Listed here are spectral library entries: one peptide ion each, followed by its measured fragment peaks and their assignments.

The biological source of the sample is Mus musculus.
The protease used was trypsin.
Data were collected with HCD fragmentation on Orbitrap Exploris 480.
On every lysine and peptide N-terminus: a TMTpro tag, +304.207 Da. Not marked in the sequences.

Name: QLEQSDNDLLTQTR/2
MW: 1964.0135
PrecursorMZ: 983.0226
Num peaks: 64
142.058 53
175.120 276 y1
196.659 53
198.435 60
230.172 190
233.182 104
249.073 55
251.529 67
253.884 56
259.142 102 y2-NH3
305.217 155 tag ion
404.228 89 y3
405.282 168 a1
407.293 52
433.276 574 b1
505.278 129 y4
520.826 67
546.361 282 b2
617.802 84
618.362 74 y5
647.411 61 a3
675.406 290 b3
731.446 999 y6
788.318 59
803.466 164 b4
812.893 75
819.393 53
829.447 77 y7-NH3
846.478 100 y7
854.104 65
890.499 89 b5
919.570 70
943.492 74 y8-NH3
960.518 834 y8
974.018 105 precursor-H2O^2
974.515 159 precursor-NH3^2
1005.526 160 b6
1015.688 76
1075.545 59 y9
1162.576 245 y10
1234.597 220 b8
1273.614 144 y11-NH3
1290.636 268 y11
1341.623 59
1347.686 104 b9
1406.433 68
1419.686 183 y12
1460.763 82 b10
1465.773 60
1532.767 314 y13
1643.805 117
1717.843 74
1736.872 151
1785.882 82
1786.880 216
1789.893 81
1791.890 150
1802.903 135
1803.901 551
1804.901 923
1807.910 456
1809.921 557
1826.882 57
1833.885 74
Certainty: 99%

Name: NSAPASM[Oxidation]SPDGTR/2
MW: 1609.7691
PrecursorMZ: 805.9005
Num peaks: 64
138.056 53
156.646 48
158.094 73 y1-NH3
175.121 246 y1
178.344 47
222.904 49
230.172 148
305.217 54 tag ion
333.191 999 y3
376.903 51
391.265 91 a1
419.262 189 b1
452.886 52
502.230 55
506.294 181 b2
528.245 70 y5-NH3
543.256 72
545.273 228 y5
549.336 114 a3
559.320 47 b3-H2O
577.330 392 b3
588.567 49
605.293 61
615.278 60 y6-NH3
630.410 115
632.305 103 y6
640.274 113
689.327 181
717.430 71 a5
745.423 117 b5
751.884 99
765.392 133
773.899 904 precursor-CH4SO^2
798.888 99
802.376 55 y8-CH4SO
832.455 74 b6
880.287 47
970.467 297 y10-CH4SO
1002.525 90 b8-CH4SO
1041.505 95 y11-CH4SO
1066.527 59 b8
1128.538 63 y12-CH4SO
1129.535 63 y12-CH4SO iso1
1214.608 119 b10-CH4SO
1242.582 67
1317.626 66 b11-H2O
1372.646 56
1373.655 57
1374.647 104
1385.656 165
1386.656 307
1389.668 271
1390.667 524
1391.672 575
1392.673 643
1431.266 57
1449.656 50
1450.655 67
1453.666 54
1454.677 63
1455.668 83
1456.674 118
1578.605 47
1662.772 47
Certainty: 99%

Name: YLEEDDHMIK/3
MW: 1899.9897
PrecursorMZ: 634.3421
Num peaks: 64
120.082 55
121.820 26
122.072 27
136.077 70 Imm-Y
139.225 27
158.093 44
159.093 192
175.120 254
193.110 30
230.172 87
233.182 66
253.095 50
255.112 26
305.217 108 tag ion
344.174 108
388.291 48
433.190 26
440.286 43 a1
450.322 26
451.324 371 y1
452.885 28
461.309 39
468.281 126 b1
489.338 34
491.245 57
491.723 27
494.891 41
508.270 41
522.361 27
530.877 32
538.802 33
556.854 40
557.821 30
562.357 27
564.408 294 y2
574.832 119
580.786 29
581.366 104 b2
587.307 47 y7-H2O^2
589.791 80
590.293 131
592.841 35
603.788 81 b7^2
604.289 166
604.317 31
617.288 999
671.381 26
695.449 133 y3
697.858 30
710.409 137 b3
719.342 30
751.422 48
773.481 26
870.338 31
871.471 29
871.970 103
874.976 28
892.364 28
901.481 51
937.505 26
954.480 64 b5
955.483 70 b5 iso1
1016.511 29
1069.508 366 b6
Certainty: 99%